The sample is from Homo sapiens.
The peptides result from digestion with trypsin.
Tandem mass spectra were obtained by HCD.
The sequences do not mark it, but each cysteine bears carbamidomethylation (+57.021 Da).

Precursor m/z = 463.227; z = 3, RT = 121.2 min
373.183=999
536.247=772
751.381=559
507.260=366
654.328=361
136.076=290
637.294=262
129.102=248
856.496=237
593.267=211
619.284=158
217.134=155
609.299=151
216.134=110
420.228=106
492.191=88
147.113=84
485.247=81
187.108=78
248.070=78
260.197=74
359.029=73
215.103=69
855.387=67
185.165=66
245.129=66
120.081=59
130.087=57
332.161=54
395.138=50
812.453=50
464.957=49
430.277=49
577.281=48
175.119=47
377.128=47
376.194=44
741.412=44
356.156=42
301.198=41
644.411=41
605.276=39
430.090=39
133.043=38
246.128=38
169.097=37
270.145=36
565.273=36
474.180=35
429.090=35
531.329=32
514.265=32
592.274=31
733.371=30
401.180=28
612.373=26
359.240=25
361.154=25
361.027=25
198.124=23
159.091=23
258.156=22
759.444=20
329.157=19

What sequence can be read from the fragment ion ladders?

For precursor m/z 463.227 and charge 3+: neutral mass 1386.659 Da.

y ladder (C-terminus first), start = water + proton (19.018):
y1 147.113: +128.095 = K
y2 260.197: +113.084 = L/I
y3 420.228: +160.031 = C(+57.02)
y4 507.260: +87.032 = S
y5 654.328: +147.068 = F
y6 751.381: +97.053 = P
Whole peptide (MH+) minus the last y ion: 636.29 = residues not identified by this step

b series from the N-terminal end, starting value H+ (1.007):
b2 258.156: +257.149 = possibly E + K, or R + T (order not shown)
b3 373.183: +115.027 = D
b4 536.247: +163.064 = Y
b5 637.294: +101.047 = T

That gives [257.149 Da]DYTPFSCLK; these steps do not settle the rest. Mass does not tell L from I, so L stands for either.

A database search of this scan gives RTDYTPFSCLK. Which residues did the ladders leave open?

257.149 Da is RT, whose residues add up to 257.149.
Whole peptide: calculated 1386.660 Da, measured 1386.659.

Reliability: near certain
Annotation: b3+ at 373.183; b4+ at 536.247; y6+ at 751.381; y4+ at 507.260; y5+ at 654.328; Y immonium at 136.076; b5+ at 637.294; y1-H2O+ at 129.102; b5-H2O+ at 619.284; a5+ at 609.299; y3+ at 420.228; PFSC internal at 492.191; y1+ at 147.113; SC internal at 248.070; y2+ at 260.197; y4-H2O++ at 245.129; F immonium at 120.081; y1-NH3+ at 130.087; PFS internal at 332.161; FSC internal at 395.138; FSC-H2O internal at 377.128; y6++ at 376.194; b3-NH3+ at 356.156; PFSCL internal at 605.276; C(cam) immonium at 133.043; y6-H2O+ at 733.371; SCL internal at 361.154; b2+ at 258.156